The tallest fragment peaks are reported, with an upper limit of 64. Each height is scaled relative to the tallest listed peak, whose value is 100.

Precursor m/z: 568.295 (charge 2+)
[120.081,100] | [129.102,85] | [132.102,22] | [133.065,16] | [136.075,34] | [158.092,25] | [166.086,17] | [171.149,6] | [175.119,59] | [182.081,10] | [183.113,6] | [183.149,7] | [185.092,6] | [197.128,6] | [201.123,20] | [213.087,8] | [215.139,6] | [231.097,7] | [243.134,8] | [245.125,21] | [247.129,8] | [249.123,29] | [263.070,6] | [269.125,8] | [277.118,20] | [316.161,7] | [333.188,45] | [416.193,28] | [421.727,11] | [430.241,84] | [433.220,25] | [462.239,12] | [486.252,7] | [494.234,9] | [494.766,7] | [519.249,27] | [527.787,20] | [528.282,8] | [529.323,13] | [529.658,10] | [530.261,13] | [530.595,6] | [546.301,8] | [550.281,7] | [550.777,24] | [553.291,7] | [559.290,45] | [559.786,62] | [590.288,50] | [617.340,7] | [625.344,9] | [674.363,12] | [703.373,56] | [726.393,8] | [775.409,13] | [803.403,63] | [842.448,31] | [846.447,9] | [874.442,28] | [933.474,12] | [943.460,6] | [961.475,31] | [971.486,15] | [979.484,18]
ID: FERIAGEASR
How sure: 0.99
Mods: none
Elemental formula: C48H78N16O16
Monoisotopic mass: 1134.5782 Da
Matched intensity: 68%
Cleavages seen: 9 of 9
Measured neutral mass: 1134.575 Da
Annotation: 175.119: y(1) +R, 333.188: y(3) +AS, 519.249: y(5) +GE, 590.288: y(6) +A, 703.373: y(7) +I, 430.241: y(8)++ +R, 494.766: y(9)++ +E, 277.118: b(2) +FE, 433.220: b(3) +R, 546.301: b(4) +I, 617.340: b(5) +A, 674.363: b(6) +G, 803.403: b(7) +E, 874.442: b(8) +A, 961.475: b(9) +S, 158.092: y(1)-NH3, 245.125: y(2)-NH3, 316.161: y(3)-NH3, 842.448: y(8)-NH3, 421.727: y(8)-NH3++, 971.486: y(9)-NH3, 486.252: y(9)-NH3++, 416.193: b(3)-NH3, 943.460: b(9)-H2O, 249.123: a(2), 775.409: a(7), 846.447: a(8), 933.474: a(9), 559.290: parent-H2O++, 559.786: parent-NH3++, 120.081: imm F

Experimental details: This one is from Homo sapiens. Sample conditions: strain: LP-1; material: cell line MHC class I immunopeptides; extract: sequential acetonitrile elution (mix). The workflow contained no protease digestion step. Fragmentation: HCD; instrument: Q Exactive.